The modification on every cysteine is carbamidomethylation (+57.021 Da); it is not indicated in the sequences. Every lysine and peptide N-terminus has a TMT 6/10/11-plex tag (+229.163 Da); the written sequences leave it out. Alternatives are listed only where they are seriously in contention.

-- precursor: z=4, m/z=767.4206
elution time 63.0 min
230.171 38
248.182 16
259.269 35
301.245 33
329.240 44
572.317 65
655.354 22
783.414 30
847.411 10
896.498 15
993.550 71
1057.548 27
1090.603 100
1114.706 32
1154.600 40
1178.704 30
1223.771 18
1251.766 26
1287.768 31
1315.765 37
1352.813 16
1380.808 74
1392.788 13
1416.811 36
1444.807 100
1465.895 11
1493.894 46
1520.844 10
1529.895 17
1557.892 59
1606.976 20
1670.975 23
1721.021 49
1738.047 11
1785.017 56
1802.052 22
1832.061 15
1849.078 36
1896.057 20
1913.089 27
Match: VPM[Oxidation]TFKHELLNQPPIQM[Oxidation]PGGSVR
Probability correct: 0.99
Alternative assignments: nothing close
Modified residues: oxidation on M3 and oxidation on M17
Chemical formula: C131[13C]8H226N34[15N]2O37S2
Theoretical neutral mass: 3065.6560 Da
Mass error: -0.9 ppm
Explained intensity: 88%
Bonds covered: 11 of 22
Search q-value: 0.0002
Protein match: Oxalate decarboxylase OxdD (oxdD, O34767)
Residues: 230-252
Taxon: Bacillus subtilis
Order not fixed by the main ion series: P2-K6, P14-I15, Q16-M17, P18-R23
Fragment ions: y6 at 572.317; y8 at 847.411; y10 at 1057.548; y11 at 1154.600; b1 at 329.240; b6 at 1178.704; b7 at 1315.765; b8 at 1444.807; b9 at 1557.892; b10 at 1670.975; b11 at 1785.017; b12 at 1913.089; y7-CH4SO at 655.354; y8-CH4SO at 783.414; y9-CH4SO at 896.498; y10-CH4SO at 993.550; y11-CH4SO at 1090.603; b6-CH4SO at 1114.706; b7-CH4SO at 1251.766; b8-CH4SO at 1380.808; b9-CH4SO at 1493.894; b10-CH4SO at 1606.976; b11-CH4SO at 1721.021; b12-CH4SO at 1849.078; b12-NH3 at 1896.057; a1 at 301.245; a7 at 1287.768; a8 at 1416.811; a9 at 1529.895; tag ion at 230.171

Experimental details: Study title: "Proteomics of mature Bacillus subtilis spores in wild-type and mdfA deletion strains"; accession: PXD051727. Origin (species): Bacillus subtilis PY79. Protease: trypsin. Analysis was carried out on Orbitrap Fusion.